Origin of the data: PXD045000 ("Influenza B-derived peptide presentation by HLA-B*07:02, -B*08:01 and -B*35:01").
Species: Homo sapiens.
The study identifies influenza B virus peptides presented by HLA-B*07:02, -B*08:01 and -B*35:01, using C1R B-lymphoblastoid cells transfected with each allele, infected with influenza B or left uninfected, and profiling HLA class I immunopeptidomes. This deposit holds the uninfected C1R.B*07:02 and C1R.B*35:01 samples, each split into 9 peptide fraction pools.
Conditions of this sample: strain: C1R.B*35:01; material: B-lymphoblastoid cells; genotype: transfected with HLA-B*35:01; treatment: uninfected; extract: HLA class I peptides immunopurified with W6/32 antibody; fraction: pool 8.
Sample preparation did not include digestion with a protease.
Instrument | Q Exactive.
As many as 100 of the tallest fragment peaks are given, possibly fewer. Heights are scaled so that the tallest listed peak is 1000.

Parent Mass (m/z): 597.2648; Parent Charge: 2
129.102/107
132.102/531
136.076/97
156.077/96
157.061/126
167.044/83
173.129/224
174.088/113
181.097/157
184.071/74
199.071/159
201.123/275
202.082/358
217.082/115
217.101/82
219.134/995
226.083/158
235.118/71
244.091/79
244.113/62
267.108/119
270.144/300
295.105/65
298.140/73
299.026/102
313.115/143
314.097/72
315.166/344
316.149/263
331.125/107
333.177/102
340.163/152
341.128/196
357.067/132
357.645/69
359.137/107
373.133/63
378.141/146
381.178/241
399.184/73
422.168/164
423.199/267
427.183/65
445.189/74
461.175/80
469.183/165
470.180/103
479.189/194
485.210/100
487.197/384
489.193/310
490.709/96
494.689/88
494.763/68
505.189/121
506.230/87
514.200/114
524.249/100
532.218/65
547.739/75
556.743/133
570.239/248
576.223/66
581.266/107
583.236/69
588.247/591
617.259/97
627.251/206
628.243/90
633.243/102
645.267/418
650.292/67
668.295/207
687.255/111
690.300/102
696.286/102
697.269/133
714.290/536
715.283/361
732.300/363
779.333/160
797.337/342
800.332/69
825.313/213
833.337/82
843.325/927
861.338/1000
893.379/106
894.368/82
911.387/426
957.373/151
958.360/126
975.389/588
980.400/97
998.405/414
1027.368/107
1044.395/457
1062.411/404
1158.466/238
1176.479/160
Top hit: M(+15.99)PNQTGSENSL 80%; else PM(+15.99)NQTGSENSL 20%
Precursor neutral mass: 1192.515 Da
Explained peaks, taking the likeliest candidate: y1 at 132.102 | int. NS-CO at 174.088 | b2-CH4SO at 181.097 | int. NS-H2O at 184.071 | int. SE-H2O at 199.071 | y2-H2O at 201.123 | int. NS at 202.082 | int. SE at 217.082 | a2 at 217.101 | y2 at 219.134 | int. EN-H2O at 226.083 | int. EN at 244.091 | int. SEN-H2O at 313.115 | y3-H2O at 315.166 | y3-NH3 at 316.149 | int. SEN at 331.125 | y3 at 333.177 | int. PNQ at 340.163 | b3-H2O at 341.128 | b3 at 359.137 | b4-CH4SO at 423.199 | y4-NH3 at 445.189 | b4-H2O at 469.183 | b4 at 487.197 | b5-CH4SO at 524.249 | y5-NH3 at 532.218 | b5-H2O at 570.239 | b6-CH4SO at 581.266 | b5 at 588.247 | b6-H2O at 627.251 | b6-NH3 at 628.243 | b6 at 645.267 | y7-NH3 at 690.300 | b7-H2O at 714.290 | b7 at 732.300 | b8-CH4SO at 797.337 | b8-H2O at 843.325 | b8 at 861.338 | b9-CH4SO at 911.387 | b9-H2O at 957.373 | b9-NH3 at 958.360 | b9 at 975.389 | b10-H2O at 1044.395 | b10 at 1062.411